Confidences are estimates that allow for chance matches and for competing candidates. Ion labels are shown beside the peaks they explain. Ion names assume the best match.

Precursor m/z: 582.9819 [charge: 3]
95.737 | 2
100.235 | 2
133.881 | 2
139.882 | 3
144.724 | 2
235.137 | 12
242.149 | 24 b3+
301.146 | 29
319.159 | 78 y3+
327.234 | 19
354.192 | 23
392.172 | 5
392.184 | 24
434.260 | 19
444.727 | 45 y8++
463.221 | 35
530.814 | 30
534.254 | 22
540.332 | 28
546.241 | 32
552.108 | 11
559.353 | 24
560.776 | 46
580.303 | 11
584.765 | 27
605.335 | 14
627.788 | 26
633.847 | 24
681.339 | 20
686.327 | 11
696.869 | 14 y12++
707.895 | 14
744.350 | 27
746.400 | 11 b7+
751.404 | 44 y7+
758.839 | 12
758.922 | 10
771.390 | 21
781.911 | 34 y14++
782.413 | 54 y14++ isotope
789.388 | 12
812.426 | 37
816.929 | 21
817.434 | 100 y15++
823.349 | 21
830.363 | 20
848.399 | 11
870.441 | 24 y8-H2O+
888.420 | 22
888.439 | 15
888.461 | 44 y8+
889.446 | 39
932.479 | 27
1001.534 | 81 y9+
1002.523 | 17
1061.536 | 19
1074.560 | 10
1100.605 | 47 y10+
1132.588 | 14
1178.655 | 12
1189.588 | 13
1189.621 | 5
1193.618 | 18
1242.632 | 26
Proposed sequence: LAGLEYVLHFTALN[+0.9840]GK
Confidence: 80%
Observed mass: 1745.924 Da

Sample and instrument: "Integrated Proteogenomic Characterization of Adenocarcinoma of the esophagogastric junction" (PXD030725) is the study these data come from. Species of origin: Homo sapiens. For digestion, trypsin was used. Instrument of acquisition: autoflex.